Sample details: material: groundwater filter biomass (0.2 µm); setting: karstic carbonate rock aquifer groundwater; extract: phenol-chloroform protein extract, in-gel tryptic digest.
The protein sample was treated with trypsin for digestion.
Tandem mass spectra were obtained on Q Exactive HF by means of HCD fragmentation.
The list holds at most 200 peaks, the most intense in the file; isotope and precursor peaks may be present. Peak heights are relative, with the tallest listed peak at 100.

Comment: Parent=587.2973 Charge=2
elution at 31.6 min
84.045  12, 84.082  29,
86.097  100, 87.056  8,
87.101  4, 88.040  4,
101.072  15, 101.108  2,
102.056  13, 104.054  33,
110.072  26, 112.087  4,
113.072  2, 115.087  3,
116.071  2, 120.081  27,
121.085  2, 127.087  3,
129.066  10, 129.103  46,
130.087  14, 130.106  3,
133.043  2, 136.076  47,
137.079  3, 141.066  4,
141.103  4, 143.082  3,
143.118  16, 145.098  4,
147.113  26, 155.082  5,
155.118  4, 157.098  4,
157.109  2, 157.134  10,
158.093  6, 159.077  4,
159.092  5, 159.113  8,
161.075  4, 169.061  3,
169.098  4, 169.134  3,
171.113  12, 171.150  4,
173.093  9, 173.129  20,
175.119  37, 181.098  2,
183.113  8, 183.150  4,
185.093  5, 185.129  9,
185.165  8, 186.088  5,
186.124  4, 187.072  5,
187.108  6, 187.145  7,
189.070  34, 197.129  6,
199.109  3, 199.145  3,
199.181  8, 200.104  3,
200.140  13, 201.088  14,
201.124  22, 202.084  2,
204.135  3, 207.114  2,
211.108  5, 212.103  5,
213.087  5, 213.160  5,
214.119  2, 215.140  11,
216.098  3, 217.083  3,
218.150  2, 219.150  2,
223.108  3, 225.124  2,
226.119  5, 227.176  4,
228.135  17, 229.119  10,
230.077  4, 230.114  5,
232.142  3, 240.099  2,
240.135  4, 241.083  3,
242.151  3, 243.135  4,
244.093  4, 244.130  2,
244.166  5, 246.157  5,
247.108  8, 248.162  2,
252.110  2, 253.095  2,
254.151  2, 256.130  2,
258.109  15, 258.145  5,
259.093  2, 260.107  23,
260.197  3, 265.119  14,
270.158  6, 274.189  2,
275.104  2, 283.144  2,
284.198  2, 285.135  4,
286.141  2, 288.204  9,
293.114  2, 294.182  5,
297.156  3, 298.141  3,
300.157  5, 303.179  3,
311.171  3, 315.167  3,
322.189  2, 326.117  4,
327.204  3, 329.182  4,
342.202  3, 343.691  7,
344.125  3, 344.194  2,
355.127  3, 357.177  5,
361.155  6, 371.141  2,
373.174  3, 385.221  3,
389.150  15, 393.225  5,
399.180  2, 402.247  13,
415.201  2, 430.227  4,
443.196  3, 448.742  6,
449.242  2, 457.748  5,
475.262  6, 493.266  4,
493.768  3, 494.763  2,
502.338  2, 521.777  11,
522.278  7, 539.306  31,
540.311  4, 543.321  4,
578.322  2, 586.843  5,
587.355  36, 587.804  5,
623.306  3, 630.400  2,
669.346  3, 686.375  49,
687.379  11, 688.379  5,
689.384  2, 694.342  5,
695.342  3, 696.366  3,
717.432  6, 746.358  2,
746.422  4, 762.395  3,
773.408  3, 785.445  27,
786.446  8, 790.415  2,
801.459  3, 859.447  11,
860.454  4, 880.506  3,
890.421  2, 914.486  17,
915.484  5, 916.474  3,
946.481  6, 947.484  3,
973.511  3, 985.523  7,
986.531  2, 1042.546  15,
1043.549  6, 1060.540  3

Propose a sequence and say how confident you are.
MGAEVFHNLR
ID confidence: near certain, 99%

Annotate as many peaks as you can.
Imm-E-H2O 84.045 | Imm-L/I 86.097 | Imm-N 87.056 | Imm-L/I M+1 87.101 | int. GA-CO 101.072 | Imm-E 102.056 | Imm-M 104.054 | Imm-H 110.072 | Imm-R-NH3 112.087 | Imm-F 120.081 | Imm-F M+1 121.085 | int. GA 129.066 | y1-H2O 157.109 | y1-NH3 158.093 | a2 161.075 | int. AE-CO 173.093 | y1 175.119 | b2 189.070 | int. NL-CO 200.140 | int. AE 201.088 | int. EV-CO 201.124 | int. EV-H2O 211.108 | int. NL 228.135 | int. EV 229.119 | int. GAE-H2O 240.099 | int. HN 252.110 | int. GAE 258.109 | b3 260.107 | int. FH 285.135 | y2 288.204 | int. AEV 300.157 | y5^2 343.691 | y5^2 M+1 344.194 | int. GAEV 357.177 | a4 361.155 | b4-H2O 371.141 | y3-NH3 385.221 | b4 389.150 | y6^2 393.225 | int. FHN 399.180 | y3 402.247 | y7-H2O^2 448.742 | y7-H2O^2 M+1 449.242 | y7^2 457.748 | y8^2 493.266 | y8^2 M+1 493.768 | y9^2 521.777 | y9^2 M+1 522.278 | y4 539.306 | y4 M+1 540.311 | y5-NH3 669.346 | y5 686.375 | y5 M+1 687.379 | y5 M+2 688.379 | y5 M+3 689.384 | y6 785.445 | y6 M+1 786.446 | y7 914.486 | y7 M+1 915.484 | y8 985.523 | y8 M+1 986.531 | y9 1042.546 | y9 M+1 1043.549

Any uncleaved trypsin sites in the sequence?
No site was missed.